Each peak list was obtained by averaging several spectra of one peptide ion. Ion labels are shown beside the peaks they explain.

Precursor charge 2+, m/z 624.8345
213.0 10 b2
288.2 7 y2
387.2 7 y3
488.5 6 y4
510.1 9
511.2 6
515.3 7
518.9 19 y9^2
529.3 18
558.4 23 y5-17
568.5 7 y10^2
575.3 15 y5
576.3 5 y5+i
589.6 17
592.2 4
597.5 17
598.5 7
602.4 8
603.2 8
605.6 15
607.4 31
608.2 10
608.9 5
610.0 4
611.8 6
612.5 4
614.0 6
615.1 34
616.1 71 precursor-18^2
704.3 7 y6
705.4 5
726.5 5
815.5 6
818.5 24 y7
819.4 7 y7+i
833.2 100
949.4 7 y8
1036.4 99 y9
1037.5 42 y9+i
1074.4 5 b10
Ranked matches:
- IVSMNESTVLR (99%)
Formula: C52H93N15O18S
Monoisotopic mass: 1247.6544 Da
Intensity explained: 52%
Bond coverage: 10 of 10
Source protein: Phosphatidate cytidylyltransferase, mitochondrial (Tamm41, D3ZKT0)
Species: Rattus norvegicus
Order not fixed by the main ion series: none

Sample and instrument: The sample is from Rattus norvegicus. Frag. method: CID. The fragment scans are low resolution (about ±0.5 m/z).